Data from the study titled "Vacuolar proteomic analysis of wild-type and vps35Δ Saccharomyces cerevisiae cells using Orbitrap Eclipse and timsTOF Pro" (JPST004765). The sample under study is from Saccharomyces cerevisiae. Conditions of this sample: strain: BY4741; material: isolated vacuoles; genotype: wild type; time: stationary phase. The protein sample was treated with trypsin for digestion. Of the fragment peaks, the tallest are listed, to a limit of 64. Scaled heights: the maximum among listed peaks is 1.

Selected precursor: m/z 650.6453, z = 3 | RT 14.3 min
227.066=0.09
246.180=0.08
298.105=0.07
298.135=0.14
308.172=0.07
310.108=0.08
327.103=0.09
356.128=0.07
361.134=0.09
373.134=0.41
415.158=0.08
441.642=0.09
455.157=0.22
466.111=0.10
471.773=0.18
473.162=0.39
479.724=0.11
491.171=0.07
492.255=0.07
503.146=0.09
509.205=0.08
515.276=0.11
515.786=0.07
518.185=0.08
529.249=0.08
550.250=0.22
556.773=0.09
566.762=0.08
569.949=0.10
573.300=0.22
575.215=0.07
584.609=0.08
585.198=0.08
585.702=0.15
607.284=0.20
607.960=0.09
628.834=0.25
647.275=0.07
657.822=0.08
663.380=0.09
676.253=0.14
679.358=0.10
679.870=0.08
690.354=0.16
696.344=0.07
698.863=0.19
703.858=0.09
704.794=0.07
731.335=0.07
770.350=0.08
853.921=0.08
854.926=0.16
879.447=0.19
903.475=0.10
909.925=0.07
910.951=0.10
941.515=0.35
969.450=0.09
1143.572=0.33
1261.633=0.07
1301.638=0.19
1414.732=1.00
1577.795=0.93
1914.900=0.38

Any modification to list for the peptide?
Modifications to report: none.

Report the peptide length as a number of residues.
Number of residues: 17.

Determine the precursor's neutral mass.
1948.914 Da, calculated as (m/z − 1.00728) × 3.

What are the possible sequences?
{"ENEYGTLDSPGHLYQVK": "near certain"}

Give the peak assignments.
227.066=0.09 [b2-NH3]
246.180=0.08 [y2]
298.105=0.07 [unassigned]
298.135=0.14 [unassigned]
308.172=0.07 [int(GHL)]
310.108=0.08 [unassigned]
327.103=0.09 [unassigned]
356.128=0.07 [unassigned]
361.134=0.09 [unassigned]
373.134=0.41 [b3]
415.158=0.08 [unassigned]
441.642=0.09 [unassigned]
455.157=0.22 [unassigned]
466.111=0.10 [unassigned]
471.773=0.18 [unassigned]
473.162=0.39 [unassigned]
479.724=0.11 [unassigned]
491.171=0.07 [unassigned]
492.255=0.07 [unassigned]
503.146=0.09 [unassigned]
509.205=0.08 [unassigned]
515.276=0.11 [unassigned]
515.786=0.07 [unassigned]
518.185=0.08 [b4-H2O]
529.249=0.08 [unassigned]
550.250=0.22 [unassigned]
556.773=0.09 [unassigned]
566.762=0.08 [unassigned]
569.949=0.10 [unassigned]
573.300=0.22 [unassigned]
575.215=0.07 [b5-H2O]
584.609=0.08 [unassigned]
585.198=0.08 [unassigned]
585.702=0.15 [unassigned]
607.284=0.20 [unassigned]
607.960=0.09 [unassigned]
628.834=0.25 [y11^2]
647.275=0.07 [unassigned]
657.822=0.08 [unassigned]
663.380=0.09 [unassigned]
676.253=0.14 [b6-H2O]
679.358=0.10 [y12^2]
679.870=0.08 [unassigned]
690.354=0.16 [unassigned]
696.344=0.07 [int(PGHLYQ)]
698.863=0.19 [y13-H2O^2]
703.858=0.09 [unassigned]
704.794=0.07 [unassigned]
731.335=0.07 [unassigned]
770.350=0.08 [unassigned]
853.921=0.08 [y15^2]
854.926=0.16 [unassigned]
879.447=0.19 [unassigned]
903.475=0.10 [unassigned]
909.925=0.07 [unassigned]
910.951=0.10 [y16^2]
941.515=0.35 [y8]
969.450=0.09 [unassigned]
1143.572=0.33 [y10]
1261.633=0.07 [unassigned]
1301.638=0.19 [unassigned]
1414.732=1.00 [y13]
1577.795=0.93 [y14]
1914.900=0.38 [unassigned]